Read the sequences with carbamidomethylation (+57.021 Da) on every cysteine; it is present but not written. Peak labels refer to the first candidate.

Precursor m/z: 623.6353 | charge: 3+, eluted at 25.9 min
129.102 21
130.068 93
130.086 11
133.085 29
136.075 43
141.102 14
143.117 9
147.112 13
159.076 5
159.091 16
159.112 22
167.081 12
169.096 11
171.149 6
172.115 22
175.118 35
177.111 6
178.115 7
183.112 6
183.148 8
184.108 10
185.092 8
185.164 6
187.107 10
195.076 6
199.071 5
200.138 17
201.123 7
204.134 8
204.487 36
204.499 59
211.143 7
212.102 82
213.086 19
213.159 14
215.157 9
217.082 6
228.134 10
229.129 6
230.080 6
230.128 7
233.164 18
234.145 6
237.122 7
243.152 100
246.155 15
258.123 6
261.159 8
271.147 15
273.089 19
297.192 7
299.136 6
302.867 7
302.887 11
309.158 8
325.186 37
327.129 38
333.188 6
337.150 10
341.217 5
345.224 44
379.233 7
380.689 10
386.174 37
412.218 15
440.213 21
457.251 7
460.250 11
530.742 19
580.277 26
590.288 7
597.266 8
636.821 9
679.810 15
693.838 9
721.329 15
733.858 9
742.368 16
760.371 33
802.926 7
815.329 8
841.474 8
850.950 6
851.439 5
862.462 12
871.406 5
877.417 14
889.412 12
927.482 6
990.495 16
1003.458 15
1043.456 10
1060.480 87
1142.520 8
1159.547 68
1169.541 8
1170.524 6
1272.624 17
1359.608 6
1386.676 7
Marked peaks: y1 +R = 175.118, y2 +A = 246.155, y3 +V = 345.224, y4 +D = 460.250, y6 +HY = 760.371, y6++ = 380.689, y7 +E = 889.412, y8 +N = 1003.458, y9 +G = 1060.480, y9++ = 530.742, y10 +V = 1159.547, y10++ = 580.277, y11 +I = 1272.624, y11++ = 636.821, y12 +N = 1386.676, y12++ = 693.838, y13++ +P = 742.368, b2 +(+26)-IM = 271.147, b3 +D = 386.174, b5 +PN = 597.266, y2-NH3 = 229.129, y7-H2O = 871.406, y9-NH3 = 1043.456, y10-NH3 = 1142.520, y13-NH3++ = 733.858, a2 = 243.152, int PNI = 325.186, int DPN = 327.129, int DPNI = 440.213, Y immonium = 136.075
Hits: {"(+26)-IMDPNIVGNEHYDVAR": "good"}
Mass error: -2.5 ppm | Share of listed intensity explained: 45% | Bond coverage: 13 of 15 | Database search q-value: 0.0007

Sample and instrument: The analysed material came from Mus musculus. Recorded for this sample: treatment: anti-MCCA antibody pull-down. The protease here was trypsin. Which instrument and fragmentation? Q Exactive and HCD.